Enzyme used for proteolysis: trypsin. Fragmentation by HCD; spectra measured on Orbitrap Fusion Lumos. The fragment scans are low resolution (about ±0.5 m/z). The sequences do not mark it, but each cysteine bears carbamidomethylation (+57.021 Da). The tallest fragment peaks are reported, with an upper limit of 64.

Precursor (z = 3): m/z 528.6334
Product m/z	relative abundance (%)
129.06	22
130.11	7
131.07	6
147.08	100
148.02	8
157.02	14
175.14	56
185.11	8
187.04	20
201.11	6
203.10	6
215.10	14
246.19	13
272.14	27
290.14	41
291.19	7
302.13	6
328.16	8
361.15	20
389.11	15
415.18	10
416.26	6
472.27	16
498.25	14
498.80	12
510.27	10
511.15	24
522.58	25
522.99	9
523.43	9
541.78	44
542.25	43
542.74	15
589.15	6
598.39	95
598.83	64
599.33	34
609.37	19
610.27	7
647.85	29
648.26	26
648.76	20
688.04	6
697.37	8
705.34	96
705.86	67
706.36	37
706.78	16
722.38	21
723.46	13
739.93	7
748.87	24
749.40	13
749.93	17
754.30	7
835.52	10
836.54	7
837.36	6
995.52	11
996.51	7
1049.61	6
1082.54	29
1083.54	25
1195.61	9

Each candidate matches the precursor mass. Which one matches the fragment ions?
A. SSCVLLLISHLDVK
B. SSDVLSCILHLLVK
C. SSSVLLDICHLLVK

(B)

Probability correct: 99%
Labelled peaks: y1 (147.08), y2 (246.19), y4 (472.27), y5 (609.37), y6 (722.38), y7 (835.52), y8 (995.52), y8++ (498.25), y9 (1082.54), y9++ (541.78), y10 (1195.61), y10++ (598.39), y11++ (647.85), y12++ (705.34), y13++ (748.87), b2 (175.14), b3 (290.14), b4 (389.11), b6 (589.15), y1-H2O (129.06), y13-H2O++ (739.93), b2-H2O (157.02), b3-H2O (272.14), a4 (361.15), precursor-H2O+++ (522.58), y5 13C (610.27), y6 13C (723.46), y7 13C (836.54), y8 13C (996.51), y9 13C (1083.54)